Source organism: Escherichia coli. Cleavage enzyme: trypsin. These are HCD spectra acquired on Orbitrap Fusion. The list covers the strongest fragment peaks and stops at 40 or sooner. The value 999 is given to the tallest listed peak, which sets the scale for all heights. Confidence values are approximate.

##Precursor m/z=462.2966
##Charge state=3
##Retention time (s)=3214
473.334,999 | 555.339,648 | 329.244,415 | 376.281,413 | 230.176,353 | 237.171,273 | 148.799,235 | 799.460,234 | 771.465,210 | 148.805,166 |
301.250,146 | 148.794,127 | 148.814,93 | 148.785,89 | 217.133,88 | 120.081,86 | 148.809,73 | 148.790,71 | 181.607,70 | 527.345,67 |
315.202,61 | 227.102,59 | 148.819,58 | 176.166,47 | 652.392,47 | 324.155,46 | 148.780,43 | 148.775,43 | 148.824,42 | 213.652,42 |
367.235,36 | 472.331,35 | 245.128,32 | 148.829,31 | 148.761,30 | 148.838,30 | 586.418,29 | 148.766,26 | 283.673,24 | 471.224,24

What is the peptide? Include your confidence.
(+229.16)-VPEPFIPK(+229.16)
Probability correct: 0.99

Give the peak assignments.
376.28,y1 +K(+229.16)
473.33,y2 +P
237.17,y2++
586.42,y3 +I
329.24,b1 +(+229.16)-V
555.34,b3 +PE
652.39,b4 +P
799.46,b5 +F
301.25,a1
527.35,a3
771.47,a5
120.08,imm. F

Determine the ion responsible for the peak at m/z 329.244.
m/z 329.244 is assigned as b1, that is, the first residue (V), charge 1+.